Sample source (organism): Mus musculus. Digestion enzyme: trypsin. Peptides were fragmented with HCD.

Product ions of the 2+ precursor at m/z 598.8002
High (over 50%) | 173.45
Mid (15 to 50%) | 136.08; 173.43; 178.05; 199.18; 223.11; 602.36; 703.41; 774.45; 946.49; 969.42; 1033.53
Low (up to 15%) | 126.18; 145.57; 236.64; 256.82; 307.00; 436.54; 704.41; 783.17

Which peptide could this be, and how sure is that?
YSGDATLVSQR
Assignment confidence: very high, 99%
Also possible: none in contention

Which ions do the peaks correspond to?
| m/z | ion |
|---|---|
| 136.08 | imm(Y) |
| 223.11 | a2 |
| 602.36 | y5 |
| 703.41 | y6 |
| 774.45 | y7 |
| 946.49 | y9 |
| 1033.53 | y10 |